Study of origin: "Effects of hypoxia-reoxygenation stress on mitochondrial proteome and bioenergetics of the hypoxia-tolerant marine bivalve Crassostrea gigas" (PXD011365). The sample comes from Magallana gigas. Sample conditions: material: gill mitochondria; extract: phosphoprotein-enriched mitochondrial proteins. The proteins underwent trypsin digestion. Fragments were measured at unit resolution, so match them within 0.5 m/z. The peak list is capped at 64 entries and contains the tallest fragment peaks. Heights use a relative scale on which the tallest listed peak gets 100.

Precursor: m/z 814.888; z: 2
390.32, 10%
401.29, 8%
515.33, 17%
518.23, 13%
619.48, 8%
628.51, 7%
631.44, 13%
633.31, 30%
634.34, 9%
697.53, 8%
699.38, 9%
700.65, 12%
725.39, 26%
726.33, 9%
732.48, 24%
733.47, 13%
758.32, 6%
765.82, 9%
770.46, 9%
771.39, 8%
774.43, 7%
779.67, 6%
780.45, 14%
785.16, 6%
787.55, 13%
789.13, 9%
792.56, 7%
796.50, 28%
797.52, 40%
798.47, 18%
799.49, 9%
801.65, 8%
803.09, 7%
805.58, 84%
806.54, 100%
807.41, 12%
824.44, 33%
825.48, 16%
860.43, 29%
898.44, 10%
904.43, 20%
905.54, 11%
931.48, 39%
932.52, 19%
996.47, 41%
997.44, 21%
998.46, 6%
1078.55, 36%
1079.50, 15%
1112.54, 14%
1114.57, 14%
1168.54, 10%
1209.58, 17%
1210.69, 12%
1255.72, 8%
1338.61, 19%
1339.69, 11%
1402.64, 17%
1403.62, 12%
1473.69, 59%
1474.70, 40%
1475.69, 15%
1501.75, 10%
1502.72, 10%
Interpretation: RDENPIVGDTASFAH
Probability: 99%
Alternative assignments: none found
Bonds covered: 9 of 14 | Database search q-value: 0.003 | Termini: one end was not made by the enzyme
Assignments: 401.29: b3; 515.33: b4; 628.51: b12^2; 633.31: y6; 634.34: y6 isotope; 697.53: a6; 725.39: b6; 726.33: b6 isotope; 824.44: b7; 825.48: b7 isotope; 904.43: y9; 905.54: y9 isotope; 996.47: b9; 997.44: b9 isotope; 1114.57: y11; 1168.54: b11; 1255.72: b12; 1402.64: b13; 1403.62: b13 isotope; 1473.69: b14; 1474.70: b14 isotope